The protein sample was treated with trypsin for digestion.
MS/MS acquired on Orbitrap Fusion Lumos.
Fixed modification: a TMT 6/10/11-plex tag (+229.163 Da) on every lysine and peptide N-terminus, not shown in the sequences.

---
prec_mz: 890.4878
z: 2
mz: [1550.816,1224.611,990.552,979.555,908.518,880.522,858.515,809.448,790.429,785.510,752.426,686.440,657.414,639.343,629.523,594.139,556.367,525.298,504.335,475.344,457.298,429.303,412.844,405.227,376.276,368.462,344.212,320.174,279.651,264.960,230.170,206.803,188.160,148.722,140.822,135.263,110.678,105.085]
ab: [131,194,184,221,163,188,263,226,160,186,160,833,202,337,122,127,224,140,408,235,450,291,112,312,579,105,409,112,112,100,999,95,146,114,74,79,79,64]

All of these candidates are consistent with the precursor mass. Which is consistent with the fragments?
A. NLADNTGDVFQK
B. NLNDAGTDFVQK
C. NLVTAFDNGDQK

Answer C: NLVTAFDNGDQK. Matched b and y ions per candidate: 4 for A, 4 for B and 9 for C.

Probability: 99%
Marked peaks: 230.170 = intact tag | 344.212 = b1 | 376.276 = y1 | 429.303 = a2 | 457.298 = b2 | 504.335 = y2 | 556.367 = b3 | 657.414 = b4 | 790.429 = y5 | 990.552 = b7 | 1224.611 = y9